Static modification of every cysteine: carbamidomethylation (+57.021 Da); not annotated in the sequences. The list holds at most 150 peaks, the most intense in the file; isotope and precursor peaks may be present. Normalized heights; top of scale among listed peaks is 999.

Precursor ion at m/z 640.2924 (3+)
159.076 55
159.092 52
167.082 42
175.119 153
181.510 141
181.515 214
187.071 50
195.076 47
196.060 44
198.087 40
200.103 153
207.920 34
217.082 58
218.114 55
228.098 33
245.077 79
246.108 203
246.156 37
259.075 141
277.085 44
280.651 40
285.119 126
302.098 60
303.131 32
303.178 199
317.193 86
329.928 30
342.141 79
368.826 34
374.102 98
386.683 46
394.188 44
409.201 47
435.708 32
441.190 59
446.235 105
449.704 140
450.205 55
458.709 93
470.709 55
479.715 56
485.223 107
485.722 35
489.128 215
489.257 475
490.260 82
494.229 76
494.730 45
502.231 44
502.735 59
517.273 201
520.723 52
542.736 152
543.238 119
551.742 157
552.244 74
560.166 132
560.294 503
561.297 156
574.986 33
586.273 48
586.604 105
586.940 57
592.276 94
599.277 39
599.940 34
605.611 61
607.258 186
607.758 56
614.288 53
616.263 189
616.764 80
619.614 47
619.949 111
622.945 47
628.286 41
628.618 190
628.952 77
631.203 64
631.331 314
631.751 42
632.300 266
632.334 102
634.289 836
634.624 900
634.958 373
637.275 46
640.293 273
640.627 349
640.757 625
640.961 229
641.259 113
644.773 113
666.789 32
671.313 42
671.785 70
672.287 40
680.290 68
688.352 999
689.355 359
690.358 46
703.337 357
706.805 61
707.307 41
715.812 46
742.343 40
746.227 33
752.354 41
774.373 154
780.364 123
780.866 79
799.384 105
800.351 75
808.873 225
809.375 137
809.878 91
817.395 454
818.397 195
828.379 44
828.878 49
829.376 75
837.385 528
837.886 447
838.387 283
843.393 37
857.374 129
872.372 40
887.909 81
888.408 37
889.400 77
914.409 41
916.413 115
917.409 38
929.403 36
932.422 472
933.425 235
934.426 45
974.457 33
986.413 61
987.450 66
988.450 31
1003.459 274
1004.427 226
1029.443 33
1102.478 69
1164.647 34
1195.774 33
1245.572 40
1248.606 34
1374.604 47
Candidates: {"SGTGGGKEGGQADEGAAWQR": 0.99}
Formula: C77H119N27O31
Calculated mass: 1917.8565 Da
Precursor mass error: -0.6 ppm
Matched intensity: 71%
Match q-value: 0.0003
What each peak is: internal GT at 159.076 | imm W at 159.092 | y1 at 175.119 | internal EG at 187.071 | internal QA at 200.103 | internal DE-CO at 217.082 | a3 at 218.114 | b3-H2O at 228.098 | internal DE at 245.077 | b3 at 246.108 | y4++ at 280.651 | b4-H2O at 285.119 | internal DEG at 302.098 | b4 at 303.131 | y2 at 303.178 | b5-H2O at 342.141 | y7++ at 409.201 | b11-H2O++ at 449.704 | b11-H2O++ 13C at 450.205 | b11++ at 458.709 | b12-H2O++ at 485.223 | b12-H2O++ 13C at 485.722 | y3 at 489.257 | y3 13C at 490.260 | b12++ at 494.229 | b12++ 13C at 494.730 | y9++ at 502.231 | b13-H2O++ at 542.736 | b13-H2O++ 13C at 543.238 | b13++ at 551.742 | b13++ 13C at 552.244 | y4 at 560.294 | y4 13C at 561.297 | y18+++ at 592.276 | b14-H2O++ at 607.258 | b14-H2O++ 13C at 607.758 | b14++ at 616.263 | b14++ 13C at 616.764 | y5 at 631.331 | y5 13C at 632.334 | parent-H2O+++ at 634.289 | parent-H2O+++ 13C at 634.624 | parent-H2O+++ 13C2 at 634.958 | parent+++ at 640.293 | parent+++ 13C at 640.627 | parent+++ 13C2 at 640.961 | b15++ at 644.773 | b16-NH3++ at 671.785 | b16-NH3++ 13C at 672.287 | b16++ at 680.290 | y6 at 688.352 | y6 13C at 689.355 | y6 13C2 at 690.358 | b17-H2O++ at 706.805 | b17-H2O++ 13C at 707.307 | b17++ at 715.812 | y15++ at 780.364 | y15++ 13C at 780.866 | y7-H2O at 799.384 | y16++ at 808.873 | y16++ 13C at 809.375 | y16++ 13C2 at 809.878 | y7 at 817.395 | y7 13C at 818.397 | y17-H2O++ at 828.379 | y17-H2O++ 13C at 828.878 | y17-H2O++ 13C2 at 829.376 | y17++ at 837.385 | y17++ 13C at 837.886 | y17++ 13C2 at 838.387 | y18++ at 887.909 | y18++ 13C at 888.408 | y8-H2O at 914.409 | b11 at 916.413 | b11 13C at 917.409 | y8 at 932.422 | y8 13C at 933.425 | y8 13C2 at 934.426 | b12 at 987.450 | b12 13C at 988.450 | y9 at 1003.459 | b13 at 1102.478 | y12 at 1245.572 | y13 at 1374.604

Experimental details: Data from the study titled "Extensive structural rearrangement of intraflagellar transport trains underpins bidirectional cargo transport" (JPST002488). Origin (species): Chlamydomonas reinhardtii. Sample details: strain: CC-4422 (dhc1b-3, mt+); genotype: dhc1b-3 temperature-sensitive dynein-2 heavy chain mutant; material: cilia; treatment: 34 °C for 10 hours, in situ DSSO cross-linking; medium: Tris-acetate-phosphate (TAP); extract: DSSO cross-linked peptides, size exclusion chromatography fraction; fraction: SEC B12. Digestion was done with trypsin. Which instrument? Orbitrap Eclipse.